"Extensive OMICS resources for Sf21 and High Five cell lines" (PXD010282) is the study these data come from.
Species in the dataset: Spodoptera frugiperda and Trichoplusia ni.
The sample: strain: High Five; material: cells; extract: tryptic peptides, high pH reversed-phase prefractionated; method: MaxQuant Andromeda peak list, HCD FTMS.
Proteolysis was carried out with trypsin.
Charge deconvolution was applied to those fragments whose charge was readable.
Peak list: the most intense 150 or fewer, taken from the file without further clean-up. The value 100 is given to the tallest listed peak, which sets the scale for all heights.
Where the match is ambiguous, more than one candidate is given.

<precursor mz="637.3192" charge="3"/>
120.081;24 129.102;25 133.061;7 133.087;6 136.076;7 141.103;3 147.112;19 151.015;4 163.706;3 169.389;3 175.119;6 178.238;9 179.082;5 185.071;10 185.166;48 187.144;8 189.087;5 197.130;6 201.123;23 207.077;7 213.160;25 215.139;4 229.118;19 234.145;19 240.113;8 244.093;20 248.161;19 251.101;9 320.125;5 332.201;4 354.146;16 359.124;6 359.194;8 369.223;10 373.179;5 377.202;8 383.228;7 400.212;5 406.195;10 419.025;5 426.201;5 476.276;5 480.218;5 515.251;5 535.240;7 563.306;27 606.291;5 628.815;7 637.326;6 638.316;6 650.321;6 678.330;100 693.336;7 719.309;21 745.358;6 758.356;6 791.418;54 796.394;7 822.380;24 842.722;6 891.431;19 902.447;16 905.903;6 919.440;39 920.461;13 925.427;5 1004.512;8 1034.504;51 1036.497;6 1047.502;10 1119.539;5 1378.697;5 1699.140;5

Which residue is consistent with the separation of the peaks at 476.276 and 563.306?
The distance between the peaks is 87.030, which fits the residue mass of serine (S), 87.032.

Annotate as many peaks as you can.
147.112 -> y1 +K; 248.161 -> y2 +T; 377.202 -> y3 +E; 476.276 -> y4 +V; 563.306 -> y5 +S; 678.330 -> y6 +D; 791.418 -> y7 +I; 1034.504 -> y9 +DQ; 1378.697 -> y13; 213.160 -> b2 +IV; 1119.539 -> b11; 129.102 -> y1-H2O; 359.194 -> y3-H2O; 902.447 -> y8-NH3; 383.228 -> b4-H2O; 745.358 -> b8-H2O; 185.166 -> a2; 189.087 -> internal-ST; 201.123 -> internal-ID-CO; 229.118 -> internal-ID; 244.093 -> internal-DQ

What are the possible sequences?
IVSTMSSGIDQIDSVETK
Confidence: near certain, 99%

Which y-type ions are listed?
y1, y2, y3, y4, y5, y6, y7, y9 and y13.

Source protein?
Glyoxylate reductase/hydroxypyruvate reductase (LOC113497316, A0A7E5VWY3, Trichoplusia ni), residues 75 to 92.